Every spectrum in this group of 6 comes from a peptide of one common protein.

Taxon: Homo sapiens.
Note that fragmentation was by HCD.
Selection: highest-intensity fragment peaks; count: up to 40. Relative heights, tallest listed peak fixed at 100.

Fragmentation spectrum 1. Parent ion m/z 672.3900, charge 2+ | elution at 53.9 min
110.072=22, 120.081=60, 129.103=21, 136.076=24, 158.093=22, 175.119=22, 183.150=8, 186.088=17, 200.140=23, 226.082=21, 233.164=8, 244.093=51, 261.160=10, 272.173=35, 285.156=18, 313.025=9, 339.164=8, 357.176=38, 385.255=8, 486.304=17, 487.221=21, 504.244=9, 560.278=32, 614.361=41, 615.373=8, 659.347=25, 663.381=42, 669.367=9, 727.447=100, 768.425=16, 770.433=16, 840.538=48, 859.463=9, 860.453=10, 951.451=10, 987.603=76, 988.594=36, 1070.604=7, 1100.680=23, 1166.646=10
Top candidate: QDIFIIQTIPR
How sure: 0.99
Ions assigned:
m/z 175.119: y1
m/z 272.173: y2
m/z 385.255: y3
m/z 486.304: y4
m/z 614.361: y5
m/z 727.447: y6
m/z 840.538: y7
m/z 987.603: y8
m/z 1100.680: y9
m/z 244.093: b2
m/z 357.176: b3
m/z 504.244: b4
m/z 158.093: y1-NH3
m/z 226.082: b2-H2O
m/z 339.164: b3-H2O
m/z 487.221: b4-NH3
m/z 663.381: p-H2O 2+
m/z 233.164: int IF-CO
m/z 261.160: int IF
m/z 120.081: F immonium

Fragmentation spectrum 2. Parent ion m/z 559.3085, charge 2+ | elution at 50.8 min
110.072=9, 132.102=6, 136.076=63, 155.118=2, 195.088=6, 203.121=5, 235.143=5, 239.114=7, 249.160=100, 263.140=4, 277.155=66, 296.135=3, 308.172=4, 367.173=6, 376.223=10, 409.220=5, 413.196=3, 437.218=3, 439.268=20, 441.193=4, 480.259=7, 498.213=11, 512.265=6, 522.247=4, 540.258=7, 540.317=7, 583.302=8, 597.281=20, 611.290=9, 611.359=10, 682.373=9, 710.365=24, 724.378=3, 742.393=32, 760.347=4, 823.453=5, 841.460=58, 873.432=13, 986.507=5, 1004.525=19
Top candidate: IYVMATHGIL
How sure: 0.99
Ions assigned:
m/z 132.102: y1
m/z 439.268: y4
m/z 540.317: y5
m/z 611.359: y6
m/z 742.393: y7
m/z 841.460: y8
m/z 1004.525: y9
m/z 277.155: b2
m/z 376.223: b3
m/z 873.432: b8
m/z 437.218: b8 2+
m/z 986.507: b9
m/z 724.378: y7-H2O
m/z 823.453: y8-H2O
m/z 249.160: a2
m/z 195.088: int HG
m/z 235.143: int YV-CO
m/z 239.114: int TH
m/z 263.140: int YV
m/z 296.135: int THG
m/z 308.172: int HGI
m/z 367.173: int ATHG
m/z 409.220: int THGI
m/z 441.193: int MATH
m/z 110.072: H immonium
m/z 136.076: Y immonium

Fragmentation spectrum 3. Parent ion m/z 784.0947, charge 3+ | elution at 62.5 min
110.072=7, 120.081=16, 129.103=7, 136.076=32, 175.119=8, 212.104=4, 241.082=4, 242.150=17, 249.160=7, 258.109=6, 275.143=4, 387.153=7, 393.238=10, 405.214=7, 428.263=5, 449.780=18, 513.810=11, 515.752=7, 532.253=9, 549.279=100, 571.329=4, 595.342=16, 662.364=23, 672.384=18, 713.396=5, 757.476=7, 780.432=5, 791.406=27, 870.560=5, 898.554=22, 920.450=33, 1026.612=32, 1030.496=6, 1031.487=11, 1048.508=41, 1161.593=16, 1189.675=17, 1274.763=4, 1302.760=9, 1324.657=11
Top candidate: LRASPFLLQYIQEEIPNYR
How sure: 0.99
Ions assigned:
m/z 175.119: y1
m/z 549.279: y4
m/z 275.143: y4 2+
m/z 662.364: y5
m/z 791.406: y6
m/z 920.450: y7
m/z 1048.508: y8
m/z 1161.593: y9
m/z 1324.657: y10
m/z 428.263: b4
m/z 672.384: b6
m/z 393.238: b7 2+
m/z 898.554: b8
m/z 449.780: b8 2+
m/z 1026.612: b9
m/z 513.810: b9 2+
m/z 1189.675: b10
m/z 595.342: b10 2+
m/z 1302.760: b11
m/z 780.432: b13 2+
m/z 532.253: y4-NH3
m/z 1030.496: y8-H2O
m/z 1031.487: y8-NH3
m/z 515.752: y8-H2O 2+
m/z 870.560: a8
m/z 1274.763: a11
m/z 212.104: int PN
m/z 242.150: int LQ
m/z 258.109: int QE
m/z 387.153: int QEE
m/z 405.214: int LQY
m/z 120.081: F immonium
m/z 136.076: Y immonium

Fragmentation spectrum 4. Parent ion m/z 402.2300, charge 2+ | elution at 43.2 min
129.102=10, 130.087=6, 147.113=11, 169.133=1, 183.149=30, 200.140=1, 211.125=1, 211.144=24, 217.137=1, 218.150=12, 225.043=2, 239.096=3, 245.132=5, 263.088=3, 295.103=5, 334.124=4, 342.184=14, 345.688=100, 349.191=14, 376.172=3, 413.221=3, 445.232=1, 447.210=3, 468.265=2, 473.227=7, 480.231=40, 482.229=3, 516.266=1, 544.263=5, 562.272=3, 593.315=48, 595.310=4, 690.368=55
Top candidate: LPLMMAK
How sure: 0.99
Ions assigned:
m/z 147.113: y1
m/z 218.150: y2
m/z 349.191: y3
m/z 480.231: y4
m/z 593.315: y5
m/z 690.368: y6
m/z 345.688: y6 2+
m/z 211.144: b2
m/z 129.102: y1-H2O
m/z 130.087: y1-NH3
m/z 200.140: y2-H2O
m/z 183.149: a2
m/z 217.137: int LM-CO
m/z 245.132: int LM
m/z 263.088: int MM
m/z 334.124: int MMA
m/z 342.184: int PLM
m/z 376.172: int LMM
m/z 447.210: int LMMA
m/z 473.227: int PLMM
m/z 544.263: int PLMMA

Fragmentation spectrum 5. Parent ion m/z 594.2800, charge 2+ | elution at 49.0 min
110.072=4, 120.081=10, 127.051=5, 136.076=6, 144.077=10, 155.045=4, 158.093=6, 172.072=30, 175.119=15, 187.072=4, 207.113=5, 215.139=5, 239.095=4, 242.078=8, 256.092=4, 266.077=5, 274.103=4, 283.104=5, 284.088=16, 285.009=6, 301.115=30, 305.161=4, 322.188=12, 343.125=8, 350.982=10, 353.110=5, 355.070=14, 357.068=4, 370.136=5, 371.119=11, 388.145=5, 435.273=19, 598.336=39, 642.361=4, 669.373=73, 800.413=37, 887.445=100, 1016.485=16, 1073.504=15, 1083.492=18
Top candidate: NGESMAYLFR
How sure: 0.99
Ions assigned:
m/z 175.119: y1
m/z 322.188: y2
m/z 435.273: y3
m/z 598.336: y4
m/z 669.373: y5
m/z 800.413: y6
m/z 887.445: y7
m/z 1016.485: y8
m/z 1073.504: y9
m/z 172.072: b2
m/z 301.115: b3
m/z 388.145: b4
m/z 158.093: y1-NH3
m/z 305.161: y2-NH3
m/z 155.045: b2-NH3
m/z 283.104: b3-H2O
m/z 284.088: b3-NH3
m/z 370.136: b4-H2O
m/z 371.119: b4-NH3
m/z 144.077: a2
m/z 187.072: int GE
m/z 256.092: int GES-H2O
m/z 274.103: int GES
m/z 120.081: F immonium
m/z 136.076: Y immonium

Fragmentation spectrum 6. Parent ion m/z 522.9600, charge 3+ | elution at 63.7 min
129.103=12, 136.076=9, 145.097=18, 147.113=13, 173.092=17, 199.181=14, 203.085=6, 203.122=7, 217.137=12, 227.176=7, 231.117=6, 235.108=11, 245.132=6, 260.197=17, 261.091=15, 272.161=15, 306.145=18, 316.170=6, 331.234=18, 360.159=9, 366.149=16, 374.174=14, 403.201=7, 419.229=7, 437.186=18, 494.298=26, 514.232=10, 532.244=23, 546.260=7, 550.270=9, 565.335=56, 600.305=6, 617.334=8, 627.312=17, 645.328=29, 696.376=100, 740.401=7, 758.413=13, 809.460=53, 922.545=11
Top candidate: TAVMELLIMAYALK
How sure: 0.99
Ions assigned:
m/z 147.113: y1
m/z 260.197: y2
m/z 331.234: y3
m/z 494.298: y4
m/z 565.335: y5
m/z 696.376: y6
m/z 809.460: y7
m/z 922.545: y8
m/z 173.092: b2
m/z 272.161: b3
m/z 403.201: b4
m/z 532.244: b5
m/z 645.328: b6
m/z 758.413: b7
m/z 129.103: y1-H2O
m/z 514.232: b5-H2O
m/z 627.312: b6-H2O
m/z 740.401: b7-H2O
m/z 145.097: a2
m/z 617.334: a6
m/z 199.181: int LL-CO
m/z 203.085: int MA
m/z 203.122: int VM-CO
m/z 217.137: int IM-CO
m/z 227.176: int LL
m/z 231.117: int VM
m/z 235.108: int AY
m/z 245.132: int IM
m/z 261.091: int ME
m/z 306.145: int AYA
m/z 316.170: int IMA
m/z 360.159: int VME
m/z 366.149: int MAY
m/z 374.174: int MEL
m/z 419.229: int AYAL
m/z 437.186: int MAYA
m/z 136.076: Y immonium

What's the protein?
Phosphoribosyl pyrophosphate synthase-associated protein 1 (PRPSAP1, Q14558).

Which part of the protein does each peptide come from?
QDIFIIQTIPR (58-68), TAVMELLIMAYALK (72-85), LRASPFLLQYIQEEIPNYR (151-169), LPLMMAK (230-236), IYVMATHGIL (280-289), NGESMAYLFR (341-350).

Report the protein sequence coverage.
71 of 356 residues, which is 20%.